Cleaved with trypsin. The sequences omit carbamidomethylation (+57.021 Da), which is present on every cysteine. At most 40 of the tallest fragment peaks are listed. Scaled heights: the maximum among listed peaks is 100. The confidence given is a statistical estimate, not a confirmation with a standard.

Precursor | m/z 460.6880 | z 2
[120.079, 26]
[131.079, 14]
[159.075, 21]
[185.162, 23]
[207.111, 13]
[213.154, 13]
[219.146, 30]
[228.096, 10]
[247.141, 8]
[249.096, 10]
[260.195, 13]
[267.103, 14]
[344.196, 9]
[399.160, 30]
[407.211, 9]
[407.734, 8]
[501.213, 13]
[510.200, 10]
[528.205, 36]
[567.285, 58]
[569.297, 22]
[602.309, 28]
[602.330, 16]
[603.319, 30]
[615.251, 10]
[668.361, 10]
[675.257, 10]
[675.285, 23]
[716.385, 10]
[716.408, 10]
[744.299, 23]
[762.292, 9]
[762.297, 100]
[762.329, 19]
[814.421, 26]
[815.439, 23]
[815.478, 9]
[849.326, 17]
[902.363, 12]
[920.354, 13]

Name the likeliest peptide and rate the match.
ASSFEHNE (0.99)

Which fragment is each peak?
120.079: F immonium, 131.079: a(2), 159.075: b(2), 228.096: b(3)-H2O, 399.160: y(3), 510.200: y(4)-H2O, 528.205: y(4), 675.257: y(5), 744.299: y(6)-H2O, 762.297: y(6), 849.326: y(7)

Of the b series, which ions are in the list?
b2.